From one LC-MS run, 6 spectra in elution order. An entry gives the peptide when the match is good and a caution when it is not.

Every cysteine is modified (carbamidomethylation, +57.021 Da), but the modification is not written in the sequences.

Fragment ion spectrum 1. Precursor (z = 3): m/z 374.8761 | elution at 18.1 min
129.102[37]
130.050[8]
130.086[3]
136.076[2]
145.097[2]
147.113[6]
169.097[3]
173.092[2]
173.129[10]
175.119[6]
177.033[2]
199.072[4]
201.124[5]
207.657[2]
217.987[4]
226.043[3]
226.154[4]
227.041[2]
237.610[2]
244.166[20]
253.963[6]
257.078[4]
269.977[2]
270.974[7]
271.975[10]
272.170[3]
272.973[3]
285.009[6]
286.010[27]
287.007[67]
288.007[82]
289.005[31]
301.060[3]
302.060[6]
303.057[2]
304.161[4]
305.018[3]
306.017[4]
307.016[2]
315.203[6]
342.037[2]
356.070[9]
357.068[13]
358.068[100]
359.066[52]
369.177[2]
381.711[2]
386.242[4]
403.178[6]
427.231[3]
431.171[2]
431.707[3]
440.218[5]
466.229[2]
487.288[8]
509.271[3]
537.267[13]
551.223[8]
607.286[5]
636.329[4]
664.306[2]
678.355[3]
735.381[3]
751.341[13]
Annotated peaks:
y1: 147.113
y2: 244.166
y3: 315.203
y4: 386.242
y5: 487.288
b3: 369.177
b4: 466.229
b5: 537.267
y1-18: 129.102
y1-17: 130.086
y2-18: 226.154
a5: 509.271
Candidate sequences:
1. EE[Dehydrated]KPAVTAAPK 0.20
2. E[Dehydrated]EKPAVTAAPK 0.15
The site of the modification is ambiguous.

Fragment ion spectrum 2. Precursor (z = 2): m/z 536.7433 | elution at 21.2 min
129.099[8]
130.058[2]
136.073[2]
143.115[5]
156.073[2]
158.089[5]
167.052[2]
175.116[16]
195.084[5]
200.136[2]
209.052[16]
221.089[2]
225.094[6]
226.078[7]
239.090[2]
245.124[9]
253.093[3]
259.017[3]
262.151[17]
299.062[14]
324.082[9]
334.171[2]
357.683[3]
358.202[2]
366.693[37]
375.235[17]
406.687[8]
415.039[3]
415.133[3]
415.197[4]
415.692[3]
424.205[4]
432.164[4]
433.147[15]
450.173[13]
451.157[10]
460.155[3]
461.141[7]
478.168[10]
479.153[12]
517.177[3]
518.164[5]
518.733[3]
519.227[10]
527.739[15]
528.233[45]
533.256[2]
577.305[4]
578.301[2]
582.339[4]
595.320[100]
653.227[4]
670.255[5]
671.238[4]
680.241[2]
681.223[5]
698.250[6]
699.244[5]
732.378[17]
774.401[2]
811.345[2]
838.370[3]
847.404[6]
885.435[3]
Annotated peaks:
y2: 262.151
y3: 375.235
y5: 595.320
y6: 732.378
y6^2: 366.693
y7: 847.404
y7^2: 424.205
b4: 478.168
b6: 698.250
y2-17: 245.124
y5-18: 577.305
y6-18^2: 357.683
y7-18^2: 415.197
y7-17^2: 415.692
b3-17: 324.082
b4-18: 460.155
b4-17: 461.141
b5-18: 517.177
b5-17: 518.164
b6-18: 680.241
b6-17: 681.223
a4: 450.173
a6: 670.255
precursor-18^2: 527.739
precursor-17^2: 528.233
internal DH: 253.093
Candidate sequences:
1. QD[Dehydrated]DHGYISR 0.85
Mods: dehydration on D2

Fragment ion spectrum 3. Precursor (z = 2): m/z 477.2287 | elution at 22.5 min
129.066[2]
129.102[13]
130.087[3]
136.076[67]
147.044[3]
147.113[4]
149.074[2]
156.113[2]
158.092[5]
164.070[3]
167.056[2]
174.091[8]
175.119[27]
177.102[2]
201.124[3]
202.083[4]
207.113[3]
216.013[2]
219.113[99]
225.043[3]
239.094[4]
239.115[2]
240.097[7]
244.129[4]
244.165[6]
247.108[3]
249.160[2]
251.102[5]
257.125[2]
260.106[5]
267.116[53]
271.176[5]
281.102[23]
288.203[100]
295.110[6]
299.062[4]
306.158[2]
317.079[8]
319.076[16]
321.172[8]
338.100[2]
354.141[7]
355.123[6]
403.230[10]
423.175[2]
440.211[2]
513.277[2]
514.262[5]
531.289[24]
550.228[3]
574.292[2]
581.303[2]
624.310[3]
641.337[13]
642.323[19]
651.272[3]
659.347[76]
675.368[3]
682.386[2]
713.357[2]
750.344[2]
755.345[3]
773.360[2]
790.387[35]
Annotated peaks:
y1: 175.119
y2: 288.203
y3: 403.230
y4: 531.289
y5: 659.347
y6: 790.387
b2: 295.110
y1-17: 158.092
y2-17: 271.176
y4-18: 513.277
y4-17: 514.262
y5-17: 642.323
y6-17: 773.360
a2: 267.116
internal QQ: 257.125
internal MQ: 260.106
imm(Y): 136.076
Candidate sequences:
1. YMQQN[Deamidated]IR 0.99
Mods: deamidation on N5

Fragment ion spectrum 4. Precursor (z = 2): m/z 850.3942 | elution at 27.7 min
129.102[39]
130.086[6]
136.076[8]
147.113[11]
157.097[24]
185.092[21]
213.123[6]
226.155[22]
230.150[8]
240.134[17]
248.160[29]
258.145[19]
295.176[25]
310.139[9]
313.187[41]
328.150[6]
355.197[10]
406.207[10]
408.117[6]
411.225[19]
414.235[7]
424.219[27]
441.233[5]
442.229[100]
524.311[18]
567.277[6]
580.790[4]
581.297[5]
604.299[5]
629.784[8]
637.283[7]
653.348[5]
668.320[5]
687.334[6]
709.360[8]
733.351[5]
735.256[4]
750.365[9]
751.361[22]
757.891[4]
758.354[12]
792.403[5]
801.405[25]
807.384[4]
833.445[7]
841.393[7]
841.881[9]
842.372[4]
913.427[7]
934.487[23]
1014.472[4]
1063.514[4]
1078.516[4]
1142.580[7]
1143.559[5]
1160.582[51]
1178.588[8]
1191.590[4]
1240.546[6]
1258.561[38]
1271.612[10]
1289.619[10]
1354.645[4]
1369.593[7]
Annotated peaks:
y1: 147.113
y2: 248.160
y3: 411.225
y4: 524.311
y5: 653.348
y10: 1258.561
y10^2: 629.784
y12^2: 758.354
b2: 185.092
b3: 313.187
b4: 442.229
b6: 668.320
y1-18: 129.102
y1-17: 130.086
y2-18: 230.150
y7-18: 833.445
y8-98: 934.487
y10-98: 1160.582
y10-18: 1240.546
y10-98^2: 580.790
y11-98: 1289.619
y11-18: 1369.593
y12-98^2: 709.360
y13-98^2: 757.891
b3-18: 295.176
b4-18: 424.219
b7-98: 751.361
b11-98: 1191.590
b12-98: 1354.645
a2: 157.097
a4: 414.235
precursor-98^2: 801.405
precursor-18^2: 841.393
precursor-17^2: 841.881
internal PK: 226.155
internal KE-18: 240.134
internal KE: 258.145
internal PTE-18: 310.139
internal PTE: 328.150
internal PKE: 355.197
internal PET[Phospho]: 408.117
internal PTEL: 441.233
internal PKEPE: 581.297
internal PTELY: 604.299
internal PET[Phospho]PTE: 735.256
imm(Y): 136.076
Candidate sequences:
1. SPKEPET[Phospho]PTELYTK 0.85
2. SPKEPETPT[Phospho]ELYTK 0.10
The site of the modification is ambiguous.
Mods: phosphorylation on T7

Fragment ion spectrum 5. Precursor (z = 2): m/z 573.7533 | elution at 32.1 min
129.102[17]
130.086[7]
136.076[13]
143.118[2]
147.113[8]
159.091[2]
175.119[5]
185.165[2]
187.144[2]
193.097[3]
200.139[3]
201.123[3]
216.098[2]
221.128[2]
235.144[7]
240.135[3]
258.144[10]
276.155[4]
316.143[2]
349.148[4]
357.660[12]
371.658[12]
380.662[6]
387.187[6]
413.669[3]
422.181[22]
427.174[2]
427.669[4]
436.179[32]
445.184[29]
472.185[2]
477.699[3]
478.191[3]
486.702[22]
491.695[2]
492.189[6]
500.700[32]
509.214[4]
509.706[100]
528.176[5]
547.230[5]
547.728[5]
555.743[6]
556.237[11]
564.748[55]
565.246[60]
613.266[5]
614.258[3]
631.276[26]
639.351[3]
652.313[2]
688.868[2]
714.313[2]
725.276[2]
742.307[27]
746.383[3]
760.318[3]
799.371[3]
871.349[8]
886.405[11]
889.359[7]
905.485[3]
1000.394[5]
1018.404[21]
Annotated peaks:
y1: 147.113
y2: 276.155
b3: 349.148
b6: 742.307
b7: 871.349
b8: 1000.394
y1-18: 129.102
y1-17: 130.086
y2-18: 258.144
y3-18: 387.187
b6-17: 725.276
a2: 193.097
a6: 714.313
precursor-18^2: 564.748
imm(Y): 136.076
precursor-18^2+i: 565.246
Candidate sequences:
1. GYQLLEEEK with a calcium ion in place of two protons (+37.947 Da) (unlocalised) 0.25

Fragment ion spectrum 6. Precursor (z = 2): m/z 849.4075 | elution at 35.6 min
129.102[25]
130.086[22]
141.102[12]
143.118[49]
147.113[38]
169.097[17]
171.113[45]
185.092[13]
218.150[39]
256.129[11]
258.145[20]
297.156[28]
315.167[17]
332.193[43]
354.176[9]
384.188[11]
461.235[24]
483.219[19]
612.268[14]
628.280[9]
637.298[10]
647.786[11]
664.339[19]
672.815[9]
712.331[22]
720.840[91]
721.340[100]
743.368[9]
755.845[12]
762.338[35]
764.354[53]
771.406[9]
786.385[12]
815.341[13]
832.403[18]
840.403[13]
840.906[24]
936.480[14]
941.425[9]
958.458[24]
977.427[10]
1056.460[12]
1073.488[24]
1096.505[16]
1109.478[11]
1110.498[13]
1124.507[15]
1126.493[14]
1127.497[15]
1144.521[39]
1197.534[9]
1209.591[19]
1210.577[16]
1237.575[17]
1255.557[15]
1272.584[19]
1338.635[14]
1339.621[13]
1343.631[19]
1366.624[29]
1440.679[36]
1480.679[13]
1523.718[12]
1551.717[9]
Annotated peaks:
y1: 147.113
y2: 218.150
y3: 332.193
y4: 461.235
y8: 936.480
y9: 1073.488
y10: 1144.521
y11: 1272.584
y12: 1343.631
y13: 1440.679
y13^2: 720.840
y14^2: 764.354
b2: 171.113
b3: 258.145
b8: 762.338
b10: 977.427
b11: 1124.507
b12: 1237.575
b13: 1366.624
b14: 1480.679
b15: 1551.717
y1-18: 129.102
y1-17: 130.086
y3-17: 315.167
y9-17: 1056.460
y10-17: 1127.497
y11-17: 1255.557
y11-17^2: 628.280
y13-17^2: 712.331
y14-17^2: 755.845
a2: 143.118
a11: 1096.505
a12: 1209.591
a13: 1338.635
a15: 1523.718
precursor-18^2: 840.403
internal PA-28: 141.102
internal PA: 169.097
internal SP: 185.092
internal SPA: 256.129
internal PAQ: 297.156
internal SPAQ: 384.188
y13^2+i: 721.340
precursor-18^2+i: 840.906
Candidate sequences:
1. GLSPAQADSQFLENAK, carrying a sodium ion in place of a proton (+21.982 Da) at an undetermined site 0.90

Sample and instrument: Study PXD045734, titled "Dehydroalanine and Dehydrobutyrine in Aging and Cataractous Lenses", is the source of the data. Derived from Homo sapiens. Recorded for this sample: material: lens fiber cells; extract: urea-insoluble fraction. Protein digestion was performed with trypsin. Recorded with HCD fragmentation (instrument: Q Exactive).